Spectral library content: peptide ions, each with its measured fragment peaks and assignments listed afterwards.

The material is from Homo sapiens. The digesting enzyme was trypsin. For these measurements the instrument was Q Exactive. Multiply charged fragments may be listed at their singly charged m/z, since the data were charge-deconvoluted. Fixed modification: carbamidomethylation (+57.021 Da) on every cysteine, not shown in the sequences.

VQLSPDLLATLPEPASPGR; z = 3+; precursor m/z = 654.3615
(136.075, 4)
(155.081, 3) <internal PG>
(173.128, 4) <internal LS-CO>
(175.119, 3) <y1+>
(183.149, 4) <internal LP-CO>
(199.107, 9) <internal PE-CO>
(201.123, 2) <internal LS>
(211.107, 4) <b2-NH3+>
(211.143, 2) <internal LP>
(213.086, 4) <internal PD>
(227.102, 13) <internal PE>
(228.134, 15) <b2+>
(256.129, 2) <internal PAS>
(268.163, 2)
(292.660, 11) <y6++>
(300.118, 2) <internal SPD>
(312.165, 4) <y3-NH3+>
(326.171, 6) <internal PDL>
(329.191, 4) <y3+>
(341.217, 4) <b3+>
(377.212, 2)
(413.202, 2) <internal LSPD>
(416.224, 3) <y4+>
(439.253, 3) <internal PDLL>
(457.236, 2)
(487.261, 3) <y5+>
(526.287, 3)
(584.315, 43) <y6+>
(593.327, 5)
(640.328, 3) <b6+>
(735.408, 3) <b7-H2O+>
(753.413, 18) <b7+>
(810.409, 100) <y8+>
(821.456, 2)
(866.495, 7) <b8+>
(913.466, 3)
(923.499, 2) <y9+>
(1019.566, 2)
(1024.545, 5) <y10+>
(1095.578, 3) <y11+>
P(correct): 99%